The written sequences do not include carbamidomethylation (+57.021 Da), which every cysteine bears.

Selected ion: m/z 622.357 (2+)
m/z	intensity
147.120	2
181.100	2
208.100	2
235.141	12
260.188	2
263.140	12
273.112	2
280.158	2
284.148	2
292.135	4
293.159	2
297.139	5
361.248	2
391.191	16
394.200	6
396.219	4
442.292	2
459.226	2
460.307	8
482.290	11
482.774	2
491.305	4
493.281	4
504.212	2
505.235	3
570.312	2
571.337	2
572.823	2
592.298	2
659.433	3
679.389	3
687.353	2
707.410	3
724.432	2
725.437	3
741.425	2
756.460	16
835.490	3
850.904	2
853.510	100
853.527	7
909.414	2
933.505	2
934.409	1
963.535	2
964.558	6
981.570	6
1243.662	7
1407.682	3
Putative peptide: VYQPPAQVTLK (0.99)
Formula: C58H94N14O16
Calculated monoisotopic mass: 1242.6972 Da
From protein: Intercellular adhesion molecule 2 (Icam2, P35330)
Residues: 108-118
Taxon: Mus musculus
Observed mass: 1242.699 Da
Annotation: y3 = 361.248 | y4 = 460.307 | y7 = 756.460 | y8 = 853.510 | y9 = 981.570 | y10^2 = 572.823 | b2 = 263.140 | b3 = 391.191 | y5-NH3 = 571.337 | y8-H2O = 835.490 | y9-NH3 = 964.558 | y9-H2O^2 = 482.290 | y9-NH3^2 = 482.774 | a2 = 235.141

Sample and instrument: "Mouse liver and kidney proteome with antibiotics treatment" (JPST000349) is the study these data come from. In terms of species, the sample is from Mus musculus. Conditions of this sample: material: kidney. Protein digestion was performed with trypsin. MS used: TripleTOF 5600.